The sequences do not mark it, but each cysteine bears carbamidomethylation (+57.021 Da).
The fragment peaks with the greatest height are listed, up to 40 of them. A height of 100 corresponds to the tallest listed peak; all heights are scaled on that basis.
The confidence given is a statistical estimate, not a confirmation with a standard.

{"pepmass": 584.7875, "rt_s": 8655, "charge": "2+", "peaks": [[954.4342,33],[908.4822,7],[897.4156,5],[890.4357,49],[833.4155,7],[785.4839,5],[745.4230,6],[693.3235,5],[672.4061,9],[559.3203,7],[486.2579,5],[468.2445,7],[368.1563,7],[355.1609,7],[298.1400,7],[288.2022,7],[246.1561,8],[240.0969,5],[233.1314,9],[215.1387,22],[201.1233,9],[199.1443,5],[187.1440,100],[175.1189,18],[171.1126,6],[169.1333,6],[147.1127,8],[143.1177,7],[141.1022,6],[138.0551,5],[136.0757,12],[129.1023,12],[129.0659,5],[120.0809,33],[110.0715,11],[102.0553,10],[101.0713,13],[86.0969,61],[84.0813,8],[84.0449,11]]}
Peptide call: TLGGFEM[Oxidation]ELR
Confidence in the match: 99%
Modifications: oxidation on M7
Chemical formula: C50H81N13O17S
Monoisotopic mass: 1167.5594 Da
Error: +0.9 ppm
Share of listed intensity explained: 66%
Backbone bonds with an ion: 5 of 9
Protein: Hypoxia up-regulated protein 1 (hyou1, Q7ZUW2)
Location: 261-270
Explained peaks:
y1: 175.1189
y2: 288.2022
y5: 693.3235
y7: 897.4156
y8: 954.4342
b2: 215.1387
y7-CH4SO: 833.4155
y8-CH4SO: 890.4357
a2: 187.1440
internal LG-CO: 143.1177
internal LG: 171.1126
imm E-H2O: 84.0449
imm L/I: 86.0969
imm E: 102.0553
imm F: 120.0809

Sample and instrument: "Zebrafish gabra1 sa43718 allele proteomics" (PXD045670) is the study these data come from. Origin (species): Danio rerio. Experimental condition: material: whole brain homogenate. Proteolysis: trypsin. Spectra from Q Exactive.